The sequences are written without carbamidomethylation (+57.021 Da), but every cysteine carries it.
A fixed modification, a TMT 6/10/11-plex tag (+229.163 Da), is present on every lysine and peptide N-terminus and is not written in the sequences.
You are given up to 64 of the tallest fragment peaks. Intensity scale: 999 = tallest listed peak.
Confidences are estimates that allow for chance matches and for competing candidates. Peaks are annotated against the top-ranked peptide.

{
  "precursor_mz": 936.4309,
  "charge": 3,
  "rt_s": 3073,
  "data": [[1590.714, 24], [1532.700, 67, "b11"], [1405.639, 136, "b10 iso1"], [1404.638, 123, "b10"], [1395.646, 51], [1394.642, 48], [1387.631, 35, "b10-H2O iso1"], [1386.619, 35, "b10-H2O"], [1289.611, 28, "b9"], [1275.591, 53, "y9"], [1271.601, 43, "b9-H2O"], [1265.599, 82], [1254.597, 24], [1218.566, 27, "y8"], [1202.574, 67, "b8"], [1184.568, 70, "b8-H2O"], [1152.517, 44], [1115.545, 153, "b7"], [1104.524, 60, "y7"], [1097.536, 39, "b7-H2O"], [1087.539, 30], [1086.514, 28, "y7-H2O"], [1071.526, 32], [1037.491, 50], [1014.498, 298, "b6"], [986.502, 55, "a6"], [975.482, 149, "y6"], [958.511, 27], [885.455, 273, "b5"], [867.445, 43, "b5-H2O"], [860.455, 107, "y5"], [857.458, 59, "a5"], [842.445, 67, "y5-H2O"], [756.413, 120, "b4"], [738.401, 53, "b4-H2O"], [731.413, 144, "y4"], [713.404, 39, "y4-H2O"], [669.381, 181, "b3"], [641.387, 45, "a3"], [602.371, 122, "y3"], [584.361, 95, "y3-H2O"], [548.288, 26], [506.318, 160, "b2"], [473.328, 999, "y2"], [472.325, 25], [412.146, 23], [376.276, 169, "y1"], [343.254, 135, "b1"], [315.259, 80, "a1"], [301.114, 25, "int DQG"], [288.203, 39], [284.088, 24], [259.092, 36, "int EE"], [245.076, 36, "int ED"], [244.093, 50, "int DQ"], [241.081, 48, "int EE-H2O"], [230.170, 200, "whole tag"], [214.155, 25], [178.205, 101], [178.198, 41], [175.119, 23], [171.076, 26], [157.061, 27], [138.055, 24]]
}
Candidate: IYYSEETSSDQGNEDEEEPK, probability 0.99
PTMs: only the fixed ones; Chemical formula: C113[13C]8H181N25[15N]2O49; Precursor error: -0.1 ppm; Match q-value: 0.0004

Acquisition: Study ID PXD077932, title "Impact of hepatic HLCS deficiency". Material from Mus musculus was analysed. Sample conditions: run type: fraction series; material: liver; genotype: Hlcs floxed; time: 24 h fasted; tmt mix: eGFP-injected control and iCre-injected Hlcs liver knockout; fraction: 23. The peptides result from digestion with trypsin. Acquisition details: instrument Orbitrap Fusion Lumos, fragmentation HCD.